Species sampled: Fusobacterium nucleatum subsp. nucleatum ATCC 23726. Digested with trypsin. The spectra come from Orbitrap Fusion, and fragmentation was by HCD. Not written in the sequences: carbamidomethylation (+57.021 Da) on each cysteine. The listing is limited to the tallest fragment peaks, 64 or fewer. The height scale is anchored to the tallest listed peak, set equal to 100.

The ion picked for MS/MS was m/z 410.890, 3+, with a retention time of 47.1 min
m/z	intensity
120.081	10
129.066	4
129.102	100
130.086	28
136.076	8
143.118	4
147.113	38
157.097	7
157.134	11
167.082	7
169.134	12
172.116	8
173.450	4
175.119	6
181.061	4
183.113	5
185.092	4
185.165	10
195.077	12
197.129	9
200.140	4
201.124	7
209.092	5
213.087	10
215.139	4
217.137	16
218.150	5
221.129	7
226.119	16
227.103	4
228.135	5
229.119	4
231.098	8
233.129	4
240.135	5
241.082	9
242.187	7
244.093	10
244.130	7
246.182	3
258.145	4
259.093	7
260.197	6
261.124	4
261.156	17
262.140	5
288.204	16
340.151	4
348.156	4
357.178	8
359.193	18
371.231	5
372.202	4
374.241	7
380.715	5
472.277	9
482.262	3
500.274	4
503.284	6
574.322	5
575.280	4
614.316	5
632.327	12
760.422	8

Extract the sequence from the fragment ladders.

Precursor (3+) at m/z 410.890: neutral mass 1229.648 Da.

In the y series, reading runs from the C-terminus and begins at water plus a proton (19.018):
y1 147.113: +128.095 = K
y2 261.156: +114.043 = N
y3 374.241: +113.085 = L/I
y4 503.284: +129.043 = E
y5 632.327: +129.043 = E
y6 760.422: +128.095 = K
Gap from the last y ion to MH+: 470.23 = an unassigned stretch

Putting the steps together: {470.23}KEELNK. This is not a full sequence. I and L are not distinguished.

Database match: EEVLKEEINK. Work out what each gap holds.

470.23: EEVL, 470.238 by calculation
Calculated mass 1229.650 Da; observed 1229.648 Da.

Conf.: confident, 99%
What each peak is: y1-H2O+ = 129.102; y1-NH3+ = 130.086; y1+ = 147.113; a2+ = 231.098; b2-H2O+ = 241.082; y2-NH3+ = 244.130; b2+ = 259.093; y2+ = 261.156; b3-H2O+ = 340.151; internal EIN = 357.178; internal LKE = 371.231; y6-NH3++ = 372.202; y3+ = 374.241; y6++ = 380.715; internal LKEE = 500.274; y4+ = 503.284; y5-H2O+ = 614.316; y5+ = 632.327; y6+ = 760.422